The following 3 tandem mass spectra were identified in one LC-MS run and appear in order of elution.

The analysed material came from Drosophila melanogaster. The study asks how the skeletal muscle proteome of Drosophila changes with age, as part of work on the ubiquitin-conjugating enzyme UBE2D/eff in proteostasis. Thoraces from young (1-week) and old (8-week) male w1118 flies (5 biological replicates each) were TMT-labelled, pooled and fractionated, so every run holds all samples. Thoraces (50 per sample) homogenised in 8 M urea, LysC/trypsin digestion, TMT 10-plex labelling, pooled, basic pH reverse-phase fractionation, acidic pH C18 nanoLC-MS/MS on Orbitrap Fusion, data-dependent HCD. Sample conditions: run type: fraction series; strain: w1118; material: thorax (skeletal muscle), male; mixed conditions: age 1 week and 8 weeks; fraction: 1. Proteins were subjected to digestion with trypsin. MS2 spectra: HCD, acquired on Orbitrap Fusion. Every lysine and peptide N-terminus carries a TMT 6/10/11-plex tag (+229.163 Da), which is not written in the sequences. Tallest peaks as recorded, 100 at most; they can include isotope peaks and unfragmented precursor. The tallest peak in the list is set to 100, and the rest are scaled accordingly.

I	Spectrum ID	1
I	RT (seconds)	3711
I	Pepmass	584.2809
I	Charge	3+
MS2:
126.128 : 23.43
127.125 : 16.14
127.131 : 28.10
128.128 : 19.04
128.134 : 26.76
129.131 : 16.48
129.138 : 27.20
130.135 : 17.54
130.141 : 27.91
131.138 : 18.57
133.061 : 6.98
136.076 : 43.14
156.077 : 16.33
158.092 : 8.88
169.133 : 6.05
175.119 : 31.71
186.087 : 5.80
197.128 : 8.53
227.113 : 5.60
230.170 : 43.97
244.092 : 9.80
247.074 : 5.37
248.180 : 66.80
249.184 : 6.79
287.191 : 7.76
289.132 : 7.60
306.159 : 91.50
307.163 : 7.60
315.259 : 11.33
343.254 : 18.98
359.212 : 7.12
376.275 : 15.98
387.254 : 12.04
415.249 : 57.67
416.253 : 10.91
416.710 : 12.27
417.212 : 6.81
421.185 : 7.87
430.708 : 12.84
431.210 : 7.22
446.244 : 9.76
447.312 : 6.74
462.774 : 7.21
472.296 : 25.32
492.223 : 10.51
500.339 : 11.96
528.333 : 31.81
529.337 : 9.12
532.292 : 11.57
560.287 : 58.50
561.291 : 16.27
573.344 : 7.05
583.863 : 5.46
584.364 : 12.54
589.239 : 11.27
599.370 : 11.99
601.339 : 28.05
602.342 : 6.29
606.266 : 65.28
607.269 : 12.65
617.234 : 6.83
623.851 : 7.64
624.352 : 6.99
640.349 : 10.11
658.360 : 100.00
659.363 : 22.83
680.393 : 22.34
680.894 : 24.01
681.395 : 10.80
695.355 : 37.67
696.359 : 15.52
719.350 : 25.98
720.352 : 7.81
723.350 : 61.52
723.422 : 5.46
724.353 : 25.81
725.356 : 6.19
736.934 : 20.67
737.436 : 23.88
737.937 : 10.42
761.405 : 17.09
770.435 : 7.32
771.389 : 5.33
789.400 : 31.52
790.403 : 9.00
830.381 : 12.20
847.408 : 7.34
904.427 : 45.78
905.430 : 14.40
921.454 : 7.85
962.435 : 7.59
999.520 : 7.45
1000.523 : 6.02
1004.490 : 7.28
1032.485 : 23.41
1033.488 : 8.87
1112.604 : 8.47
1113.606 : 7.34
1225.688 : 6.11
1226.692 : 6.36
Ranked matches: {"IEEGMDQINADMR": 0.99}
PTMs: only the fixed ones
Precursor error: -1.1 ppm
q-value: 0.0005
Matched peaks:
126.128	tag reporter
127.125	tag reporter
127.131	tag reporter
128.128	tag reporter
128.134	tag reporter
129.131	tag reporter
129.138	tag reporter
130.135	tag reporter
130.141	tag reporter
131.138	tag reporter
158.092	y1-NH3
175.119	y1
186.087	int(NA)
230.170	intact tag
244.092	int(DQ)
247.074	int(MD)
289.132	y2-NH3
306.159	y2
307.163	y2 isotope
315.259	a1
343.254	b1
421.185	y3
472.296	b2
492.223	y4
573.344	a3
589.239	y5-NH3
601.339	b3
602.342	b3 isotope
606.266	y5
607.269	y5 isotope
640.349	b4-H2O
658.360	b4
659.363	b4 isotope
719.350	y6
720.352	y6 isotope
761.405	a5
771.389	b5-H2O
789.400	b5
790.403	b5 isotope
830.381	y7-NH3
847.408	y7
904.427	b6
905.430	b6 isotope
962.435	y8
1004.490	a7
1032.485	b7
1033.488	b7 isotope

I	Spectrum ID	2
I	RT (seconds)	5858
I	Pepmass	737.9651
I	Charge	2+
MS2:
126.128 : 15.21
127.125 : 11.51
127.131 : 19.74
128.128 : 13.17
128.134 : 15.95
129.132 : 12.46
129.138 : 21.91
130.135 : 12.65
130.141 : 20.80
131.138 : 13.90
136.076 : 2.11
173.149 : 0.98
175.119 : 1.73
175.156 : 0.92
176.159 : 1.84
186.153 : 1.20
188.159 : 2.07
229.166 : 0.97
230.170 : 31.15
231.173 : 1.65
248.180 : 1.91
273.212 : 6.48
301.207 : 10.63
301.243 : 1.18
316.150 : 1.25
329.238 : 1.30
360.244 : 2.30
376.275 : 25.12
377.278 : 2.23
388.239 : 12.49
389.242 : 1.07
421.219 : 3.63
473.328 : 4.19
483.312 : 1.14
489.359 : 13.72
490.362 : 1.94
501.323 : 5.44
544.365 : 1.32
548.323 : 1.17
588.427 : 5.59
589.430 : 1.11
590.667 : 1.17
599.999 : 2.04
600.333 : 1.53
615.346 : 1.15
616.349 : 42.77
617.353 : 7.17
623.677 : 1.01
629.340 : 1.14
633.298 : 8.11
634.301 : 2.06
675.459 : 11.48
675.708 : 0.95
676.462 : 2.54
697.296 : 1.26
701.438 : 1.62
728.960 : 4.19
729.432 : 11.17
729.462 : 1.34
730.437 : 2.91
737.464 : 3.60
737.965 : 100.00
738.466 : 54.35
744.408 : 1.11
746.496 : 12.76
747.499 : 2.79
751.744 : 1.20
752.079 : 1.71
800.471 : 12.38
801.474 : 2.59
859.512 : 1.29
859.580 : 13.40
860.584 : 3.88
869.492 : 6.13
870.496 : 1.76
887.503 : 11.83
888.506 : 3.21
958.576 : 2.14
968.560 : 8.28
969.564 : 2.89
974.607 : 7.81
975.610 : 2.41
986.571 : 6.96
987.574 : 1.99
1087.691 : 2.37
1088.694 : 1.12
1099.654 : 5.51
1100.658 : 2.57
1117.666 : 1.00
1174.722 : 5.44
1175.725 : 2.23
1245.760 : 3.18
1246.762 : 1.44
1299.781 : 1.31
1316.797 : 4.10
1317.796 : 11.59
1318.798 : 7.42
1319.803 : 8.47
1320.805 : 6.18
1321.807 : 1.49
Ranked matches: {"ASIDIASVIK": 0.99}
PTMs: only the fixed ones
Precursor error: -1.1 ppm
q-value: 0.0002
Matched peaks:
126.128	tag reporter
127.125	tag reporter
127.131	tag reporter
128.128	tag reporter
128.134	tag reporter
129.132	tag reporter
129.138	tag reporter
130.135	tag reporter
130.141	tag reporter
131.138	tag reporter
230.170	intact tag
231.173	intact tag isotope
273.212	a1
301.207	b1
316.150	int(SID)
360.244	a2
376.275	y1
377.278	y1 isotope
388.239	b2
389.242	b2 isotope
473.328	a3
483.312	b3-H2O
489.359	y2
490.362	y2 isotope
501.323	b3
588.427	y3
589.430	y3 isotope
616.349	b4
617.353	b4 isotope
675.459	y4
676.462	y4 isotope
701.438	a5
728.960	prec-H2O++
729.432	b5
729.462	prec-H2O++ isotope
730.437	b5 isotope
737.965	prec++
738.466	prec++ isotope
746.496	y5
747.499	y5 isotope
800.471	b6
801.474	b6 isotope
859.512	a7
859.580	y6
860.584	y6 isotope
869.492	b7-H2O
870.496	b7-H2O isotope
887.503	b7
888.506	b7 isotope
958.576	a8
968.560	b8-H2O
969.564	b8-H2O isotope
974.607	y7
975.610	y7 isotope
986.571	b8
987.574	b8 isotope
1087.691	y8
1088.694	y8 isotope
1099.654	b9
1100.658	b9 isotope
1174.722	y9
1175.725	y9 isotope

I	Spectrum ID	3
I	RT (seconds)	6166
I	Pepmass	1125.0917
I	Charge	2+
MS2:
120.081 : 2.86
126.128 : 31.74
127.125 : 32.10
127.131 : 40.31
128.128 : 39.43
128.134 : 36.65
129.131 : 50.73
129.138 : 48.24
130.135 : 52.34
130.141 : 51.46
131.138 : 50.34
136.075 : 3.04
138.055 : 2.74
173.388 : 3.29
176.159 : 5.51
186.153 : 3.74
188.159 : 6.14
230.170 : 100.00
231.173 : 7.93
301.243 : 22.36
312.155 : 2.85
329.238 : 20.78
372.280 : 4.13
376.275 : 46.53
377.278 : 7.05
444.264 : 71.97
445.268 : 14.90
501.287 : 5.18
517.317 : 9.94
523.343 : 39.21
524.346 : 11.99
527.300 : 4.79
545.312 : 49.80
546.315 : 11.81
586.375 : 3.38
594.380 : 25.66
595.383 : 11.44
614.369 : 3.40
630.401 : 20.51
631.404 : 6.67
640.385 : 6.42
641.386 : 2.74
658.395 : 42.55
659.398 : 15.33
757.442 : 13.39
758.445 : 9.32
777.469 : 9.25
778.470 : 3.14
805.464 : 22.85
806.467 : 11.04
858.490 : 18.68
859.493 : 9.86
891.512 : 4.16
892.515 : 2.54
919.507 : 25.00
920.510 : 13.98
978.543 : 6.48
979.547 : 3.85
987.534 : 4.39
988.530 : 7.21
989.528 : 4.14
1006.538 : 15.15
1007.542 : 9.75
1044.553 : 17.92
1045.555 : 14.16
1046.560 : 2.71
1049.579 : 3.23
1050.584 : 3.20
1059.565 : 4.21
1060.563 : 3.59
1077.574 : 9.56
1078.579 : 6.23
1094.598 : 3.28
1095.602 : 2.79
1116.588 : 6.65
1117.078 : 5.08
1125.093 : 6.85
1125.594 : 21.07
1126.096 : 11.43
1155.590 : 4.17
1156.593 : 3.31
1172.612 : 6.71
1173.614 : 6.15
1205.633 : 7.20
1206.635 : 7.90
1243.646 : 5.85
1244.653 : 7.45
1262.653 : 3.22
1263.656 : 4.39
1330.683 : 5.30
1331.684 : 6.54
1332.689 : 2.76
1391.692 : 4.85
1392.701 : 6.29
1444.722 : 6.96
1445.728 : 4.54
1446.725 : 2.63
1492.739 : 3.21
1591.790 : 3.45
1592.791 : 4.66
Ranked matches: {"VDTLFNSAQGETYAFK": 0.99}
PTMs: only the fixed ones
Precursor error: -4.1 ppm
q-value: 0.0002
Matched peaks:
120.081	imm(F)
126.128	tag reporter
127.125	tag reporter
127.131	tag reporter
128.128	tag reporter
128.134	tag reporter
129.131	tag reporter
129.138	tag reporter
130.135	tag reporter
130.141	tag reporter
131.138	tag reporter
136.075	imm(Y)
230.170	intact tag
231.173	intact tag isotope
301.243	a1
329.238	b1
376.275	y1
377.278	y1 isotope
444.264	b2
445.268	b2 isotope
517.317	a3
523.343	y2
524.346	y2 isotope
527.300	b3-H2O
545.312	b3
546.315	b3 isotope
594.380	y3
595.383	y3 isotope
630.401	a4
631.404	a4 isotope
640.385	b4-H2O
641.386	b4-H2O isotope
658.395	b4
659.398	b4 isotope
757.442	y4
758.445	y4 isotope
777.469	a5
778.470	a5 isotope
805.464	b5
806.467	b5 isotope
858.490	y5
859.493	y5 isotope
891.512	a6
892.515	a6 isotope
919.507	b6
920.510	b6 isotope
978.543	a7
979.547	a7 isotope
987.534	y6
988.530	b7-H2O
989.528	b7-H2O isotope
1006.538	b7
1007.542	b7 isotope
1044.553	y7
1045.555	y7 isotope
1046.560	y7 2nd isotope
1049.579	a8
1050.584	a8 isotope
1059.565	b8-H2O
1060.563	b8-H2O isotope
1077.574	b8
1078.579	b8 isotope
1116.588	prec-NH3++
1125.093	prec++
1155.590	y8-NH3
1156.593	y8-NH3 isotope
1172.612	y8
1173.614	y8 isotope
1205.633	b9
1206.635	b9 isotope
1243.646	y9
1244.653	b10-H2O
1262.653	b10
1263.656	b10 isotope
1330.683	y10
1331.684	y10 isotope
1332.689	y10 2nd isotope
1391.692	b11
1392.701	b11 isotope
1444.722	y11
1445.728	y11 isotope
1446.725	y11 2nd isotope
1492.739	b12
1591.790	y12
1592.791	y12 isotope